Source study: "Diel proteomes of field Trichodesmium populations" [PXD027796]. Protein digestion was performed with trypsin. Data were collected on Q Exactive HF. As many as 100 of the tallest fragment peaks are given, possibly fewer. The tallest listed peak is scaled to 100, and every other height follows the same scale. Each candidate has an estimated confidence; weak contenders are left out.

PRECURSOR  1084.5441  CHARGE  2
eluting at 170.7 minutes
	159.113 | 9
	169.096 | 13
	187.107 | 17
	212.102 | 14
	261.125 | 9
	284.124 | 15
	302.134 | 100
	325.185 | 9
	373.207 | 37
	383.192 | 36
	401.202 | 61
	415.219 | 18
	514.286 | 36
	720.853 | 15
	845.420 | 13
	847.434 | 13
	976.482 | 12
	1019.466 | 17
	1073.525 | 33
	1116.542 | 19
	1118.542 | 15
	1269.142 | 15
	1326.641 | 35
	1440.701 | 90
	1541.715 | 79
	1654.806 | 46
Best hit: VSDVILTGGGADFFREDLEK
Confidence in the match: 0.90
Calculated monoisotopic mass: 2167.0797 Da | Matched intensity: 65% | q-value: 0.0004 | Neutral mass: 2167.074 Da | Stretches of unproven order: V1-S2, T7-G9, G10-K20
Marked peaks: a2+ = 159.113; b2-H2O+ = 169.096; b2+ = 187.107; b3-H2O+ = 284.124; b3+ = 302.134; a4+ = 373.207; b4-H2O+ = 383.192; b4+ = 401.202; internal SDVI = 415.219; b5+ = 514.286; y11+ = 1326.641; y14+ = 1541.715; y15+ = 1654.806